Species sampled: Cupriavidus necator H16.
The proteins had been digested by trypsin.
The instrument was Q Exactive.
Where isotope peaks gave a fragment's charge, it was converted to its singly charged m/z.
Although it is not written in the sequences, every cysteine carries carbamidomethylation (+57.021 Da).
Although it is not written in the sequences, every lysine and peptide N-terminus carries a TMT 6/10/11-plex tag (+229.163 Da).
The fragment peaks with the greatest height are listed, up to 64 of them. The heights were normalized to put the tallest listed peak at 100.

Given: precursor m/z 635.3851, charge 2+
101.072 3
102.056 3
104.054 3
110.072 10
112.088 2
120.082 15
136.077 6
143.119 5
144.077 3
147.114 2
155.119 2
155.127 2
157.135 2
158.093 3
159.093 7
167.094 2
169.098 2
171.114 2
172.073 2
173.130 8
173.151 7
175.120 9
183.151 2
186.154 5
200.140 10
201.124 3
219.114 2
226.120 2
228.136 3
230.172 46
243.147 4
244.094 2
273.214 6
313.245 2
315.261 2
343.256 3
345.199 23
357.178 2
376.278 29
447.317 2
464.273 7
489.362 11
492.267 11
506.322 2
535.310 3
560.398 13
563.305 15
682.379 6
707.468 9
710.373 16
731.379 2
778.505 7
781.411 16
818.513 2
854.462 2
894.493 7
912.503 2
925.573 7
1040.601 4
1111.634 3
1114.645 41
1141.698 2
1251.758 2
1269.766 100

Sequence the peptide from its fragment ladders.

Precursor record: m/z 635.3851 | charge 2+ | neutral mass 1268.756 Da.

The y-ion series, read from the C-terminus, with a start of 19.018 (water plus a proton):
y1 376.278: +357.260 = K(+229.16)
y2 489.362: +113.084 = L/I
y3 560.398: +71.036 = A
y4 707.468: +147.070 = F
y5 778.505: +71.037 = A
y6 925.573: +147.068 = F
The whole peptide (MH+) lies 344.19 above the last y ion, matching D with the terminal +229.16

The b ions, taken from the N-terminus, build up from a proton (1.007):
b1 345.199: +344.192 = D with the terminal +229.16
b2 492.267: +147.068 = F
b3 563.305: +71.038 = A
b4 710.373: +147.068 = F
b5 781.411: +71.038 = A
b6 894.493: +113.082 = L/I
Spacing between the final b ion and MH+ minus water: 357.26 = K(+229.16)

With a calculated mass of 1268.753 Da, DFAFALK is the matched peptide. The steps do not tell L from I, so the letters chosen there are not shown by the ladders.

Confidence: almost certain
Peak labels: y1+ 376.28; y2+ 489.36; y3+ 560.40; y4+ 707.47; y5+ 778.51; y6+ 925.57; b1+ 345.20; b2+ 492.27; b3+ 563.31; b4+ 710.37; b5+ 781.41; b6+ 894.49; a2+ 464.27; a3+ 535.31; a4+ 682.38; prec+ 1269.77; immonium F 120.08; intact tag 230.17